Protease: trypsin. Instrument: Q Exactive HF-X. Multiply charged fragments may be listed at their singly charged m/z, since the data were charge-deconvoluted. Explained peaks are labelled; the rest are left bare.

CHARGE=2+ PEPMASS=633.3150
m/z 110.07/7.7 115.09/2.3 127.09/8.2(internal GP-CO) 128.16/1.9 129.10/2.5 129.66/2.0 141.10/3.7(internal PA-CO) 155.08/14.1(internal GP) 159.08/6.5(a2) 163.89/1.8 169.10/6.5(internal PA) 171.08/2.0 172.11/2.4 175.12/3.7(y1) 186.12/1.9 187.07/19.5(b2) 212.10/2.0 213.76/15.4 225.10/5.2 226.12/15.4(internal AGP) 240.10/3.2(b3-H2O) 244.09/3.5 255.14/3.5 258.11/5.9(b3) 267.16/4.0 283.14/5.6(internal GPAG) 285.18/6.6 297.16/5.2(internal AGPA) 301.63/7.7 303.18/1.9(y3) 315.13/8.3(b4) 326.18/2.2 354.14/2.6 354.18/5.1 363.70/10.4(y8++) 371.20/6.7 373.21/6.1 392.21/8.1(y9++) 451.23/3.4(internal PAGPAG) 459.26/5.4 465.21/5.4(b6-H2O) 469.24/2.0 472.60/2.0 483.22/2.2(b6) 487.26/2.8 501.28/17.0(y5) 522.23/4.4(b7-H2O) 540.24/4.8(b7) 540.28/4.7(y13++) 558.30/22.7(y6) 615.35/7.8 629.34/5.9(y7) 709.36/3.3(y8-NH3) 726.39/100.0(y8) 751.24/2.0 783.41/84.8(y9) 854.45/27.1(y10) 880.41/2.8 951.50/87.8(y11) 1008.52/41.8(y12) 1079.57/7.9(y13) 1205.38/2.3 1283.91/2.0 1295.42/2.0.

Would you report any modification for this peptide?
No.

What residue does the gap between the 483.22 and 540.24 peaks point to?
The distance between the peaks is 57.02, which fits the residue mass of glycine (G), 57.02.

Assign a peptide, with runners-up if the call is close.
* GEAGPAGPAGPTGAR 0.99

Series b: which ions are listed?
b2, b3, b4, b6 and b7.

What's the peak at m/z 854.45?
The peak at m/z 854.45 is the ion y10, which here means the last 10 residues (AGPAGPTGAR), charge 1+.